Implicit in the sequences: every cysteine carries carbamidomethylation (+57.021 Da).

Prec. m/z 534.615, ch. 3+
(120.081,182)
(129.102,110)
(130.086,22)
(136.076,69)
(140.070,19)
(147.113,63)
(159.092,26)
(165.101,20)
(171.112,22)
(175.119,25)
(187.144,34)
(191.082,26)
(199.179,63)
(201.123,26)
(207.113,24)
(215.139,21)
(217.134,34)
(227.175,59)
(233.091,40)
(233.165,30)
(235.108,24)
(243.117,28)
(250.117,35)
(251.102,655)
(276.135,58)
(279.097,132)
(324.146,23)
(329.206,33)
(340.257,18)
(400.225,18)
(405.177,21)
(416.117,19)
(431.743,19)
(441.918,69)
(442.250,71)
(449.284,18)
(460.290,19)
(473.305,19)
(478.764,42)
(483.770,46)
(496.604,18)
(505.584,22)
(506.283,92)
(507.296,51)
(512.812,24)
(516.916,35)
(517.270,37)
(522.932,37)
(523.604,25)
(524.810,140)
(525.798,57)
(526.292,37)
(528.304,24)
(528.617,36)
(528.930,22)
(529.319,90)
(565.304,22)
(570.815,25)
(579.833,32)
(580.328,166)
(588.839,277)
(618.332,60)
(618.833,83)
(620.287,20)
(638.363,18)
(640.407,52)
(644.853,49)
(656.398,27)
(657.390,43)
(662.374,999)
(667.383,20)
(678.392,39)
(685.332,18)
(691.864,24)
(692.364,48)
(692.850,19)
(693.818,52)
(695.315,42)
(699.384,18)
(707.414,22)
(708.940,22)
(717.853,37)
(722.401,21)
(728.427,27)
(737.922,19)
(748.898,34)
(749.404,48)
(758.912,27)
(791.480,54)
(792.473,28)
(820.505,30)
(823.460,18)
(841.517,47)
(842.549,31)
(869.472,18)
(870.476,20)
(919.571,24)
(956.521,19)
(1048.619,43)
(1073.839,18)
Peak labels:
* 662.374 = y(10)^2
* 251.102 = a(2)
* 588.839 = y(9)^2
* 120.081 = immonium F
* 580.328 = y(9)-17^2
* 524.810 = y(8)^2
* 279.097 = b(2)
* 129.102 = y(1)-18
* 442.250 = y(10)^3 M+1
* 136.076 = immonium Y
* 441.918 = y(10)^3
* 199.179 = IL-28 internal
* 147.113 = y(1)
* 227.175 = IL internal
* 276.135 = FQ internal
* 1048.619 = y(8)
* 579.833 = y(9)-18^2
* 820.505 = y(6)
* 919.571 = y(7)
* 130.086 = y(1)-17
* 707.414 = y(5)
* 405.177 = FQE internal
* 460.290 = y(7)^2
Best candidate: DYFQEVILRQYK
Certainty: 99%
Modifications: none
Intensity explained: 58%
Cleavages seen: 7 of 11
Neutral mass: 1600.823 Da
Order taken from the database: D1-Y2, L8-Y11

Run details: Recorded for this sample: run type: standard. The fragments were produced by HCD. These are synthetic peptides, not a digest.